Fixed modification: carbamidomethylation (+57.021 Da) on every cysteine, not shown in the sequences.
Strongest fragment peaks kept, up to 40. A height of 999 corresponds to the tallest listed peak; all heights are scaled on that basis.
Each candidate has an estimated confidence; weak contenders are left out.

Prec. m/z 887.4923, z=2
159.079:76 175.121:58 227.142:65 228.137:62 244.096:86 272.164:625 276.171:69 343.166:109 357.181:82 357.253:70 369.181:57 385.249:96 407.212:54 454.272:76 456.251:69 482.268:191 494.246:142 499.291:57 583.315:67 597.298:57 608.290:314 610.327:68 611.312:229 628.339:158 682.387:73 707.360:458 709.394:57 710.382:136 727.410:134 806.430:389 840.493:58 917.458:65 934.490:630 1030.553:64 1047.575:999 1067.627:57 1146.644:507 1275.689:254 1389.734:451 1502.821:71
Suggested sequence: TGLLNEVLQVVNSMTR
Match confidence: firm
Modified residues: none
Theoretical neutral mass: 1772.9455 Da
Error: +13.8 ppm
Backbone bonds with an ion: 14 of 15
Order taken from the database: T1-G2
Matched peaks: 1047.575 -> y9, 934.490 -> y8, 272.164 -> b3, 1146.644 -> y10, 707.360 -> y6, 1389.734 -> y12, 806.430 -> y7, 608.290 -> y5, 1275.689 -> y11, 611.312 -> b6-NH3, 482.268 -> b5-NH3, 628.339 -> b6, 494.246 -> y4, 710.382 -> b7-NH3, 727.410 -> b7, 343.166 -> int(NEV), 385.249 -> b4, 244.096 -> int(NE), 357.181 -> int(LNE), 159.079 -> b2, 1502.821 -> y13, 357.253 -> a4, 456.251 -> int(LNEV), 276.171 -> y2, 610.327 -> b6-H2O, 917.458 -> y8-NH3, 1030.553 -> y9-NH3, 228.137 -> int(LN), 175.121 -> y1, 840.493 -> b8, 709.394 -> b7-H2O, 499.291 -> b5, 1067.627 -> b10, 407.212 -> y3

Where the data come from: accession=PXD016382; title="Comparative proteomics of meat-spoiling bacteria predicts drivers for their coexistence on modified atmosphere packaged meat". Conditions of this sample: material: bacterial cells; medium: meat simulation medium; time: exponential growth phase. For digestion, trypsin was used. Which instrument and fragmentation? Q Exactive HF-X and HCD.